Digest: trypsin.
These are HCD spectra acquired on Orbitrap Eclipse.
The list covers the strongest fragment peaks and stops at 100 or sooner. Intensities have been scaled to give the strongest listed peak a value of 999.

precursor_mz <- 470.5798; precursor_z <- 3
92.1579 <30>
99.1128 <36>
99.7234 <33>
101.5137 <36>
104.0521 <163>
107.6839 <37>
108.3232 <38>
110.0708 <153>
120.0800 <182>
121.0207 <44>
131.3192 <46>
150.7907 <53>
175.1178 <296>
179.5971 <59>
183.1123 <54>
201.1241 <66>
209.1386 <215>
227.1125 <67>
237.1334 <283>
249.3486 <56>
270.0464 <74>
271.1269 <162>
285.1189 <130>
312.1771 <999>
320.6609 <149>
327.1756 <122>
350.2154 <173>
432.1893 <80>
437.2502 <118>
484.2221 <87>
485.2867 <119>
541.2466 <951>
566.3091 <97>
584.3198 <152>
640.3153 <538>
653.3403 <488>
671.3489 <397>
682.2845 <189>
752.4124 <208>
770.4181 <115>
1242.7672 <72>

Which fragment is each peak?
mz,ion
110.0708,immonium H
120.0800,immonium F
175.1178,y1
183.1123,int(IS-H2O)
201.1241,int(IS)
209.1386,a2
237.1334,b2
271.1269,y5(2+)
312.1771,y2
320.6609,y6(2+)
327.1756,b6-H2O(2+)
350.2154,b3
437.2502,b4
484.2221,y4
541.2466,y5
566.3091,b5-H2O
584.3198,b5
640.3153,y6
653.3403,b6-H2O
671.3489,b6
752.4124,b7-H2O
770.4181,b7

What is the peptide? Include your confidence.
HVISFSVVGGDHR (99%)